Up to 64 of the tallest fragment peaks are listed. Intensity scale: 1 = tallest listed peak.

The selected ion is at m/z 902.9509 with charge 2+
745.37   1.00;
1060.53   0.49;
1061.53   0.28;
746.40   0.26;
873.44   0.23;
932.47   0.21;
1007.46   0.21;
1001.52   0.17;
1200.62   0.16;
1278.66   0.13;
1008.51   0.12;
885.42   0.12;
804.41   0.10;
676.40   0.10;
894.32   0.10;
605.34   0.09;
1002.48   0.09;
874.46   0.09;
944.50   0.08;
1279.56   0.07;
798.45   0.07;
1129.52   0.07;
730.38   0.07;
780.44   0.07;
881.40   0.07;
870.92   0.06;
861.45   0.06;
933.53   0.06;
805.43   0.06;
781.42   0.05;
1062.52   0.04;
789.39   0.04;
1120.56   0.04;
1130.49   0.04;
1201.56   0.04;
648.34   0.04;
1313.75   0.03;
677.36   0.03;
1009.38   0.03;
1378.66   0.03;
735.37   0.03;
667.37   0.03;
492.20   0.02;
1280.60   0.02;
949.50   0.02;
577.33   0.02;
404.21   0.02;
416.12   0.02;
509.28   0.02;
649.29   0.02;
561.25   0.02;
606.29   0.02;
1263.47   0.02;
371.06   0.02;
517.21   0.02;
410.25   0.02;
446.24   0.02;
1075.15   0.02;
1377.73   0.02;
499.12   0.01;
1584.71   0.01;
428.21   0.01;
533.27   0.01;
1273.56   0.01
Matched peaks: {"y4": 446.24, "y7": 745.37, "y8": 873.44, "y9": 944.50, "y10": 1001.52, "y11": 1129.52, "y12": 1200.62, "y13": 1313.75, "b4": 492.20, "b5": 605.34, "b6": 676.40, "b7": 804.41, "b8": 861.45, "b9": 932.47, "b10": 1060.53, "a5": 577.33, "b5 isotope": 606.29, "b6 isotope": 677.36, "y7 isotope": 746.40, "b7 isotope": 805.43, "y8 isotope": 874.46, "b9 isotope": 933.53, "y10 isotope": 1002.48, "b10 isotope": 1061.53, "y11 isotope": 1130.49, "y12 isotope": 1201.56}
Candidate sequences:
1. AAYWLAQGAQPSDTVAR, probability 99%
Modified residues: none; Chemical formula: C80H121N23O25; Intensity explained: 69%; Bonds covered: 8 of 16; Measured neutral mass: 1803.887 Da; Residues whose order the peaks leave open: A1-W4, P11-D13, T14-R17

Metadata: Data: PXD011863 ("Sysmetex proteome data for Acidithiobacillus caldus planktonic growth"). Source species: Acidithiobacillus caldus. Conditions of this sample: material: planktonic cells. The digest was prepared with trypsin. The mass spectrometer used for acquisition was LTQ Orbitrap Elite. Fragment m/z values are accurate only to about 0.5.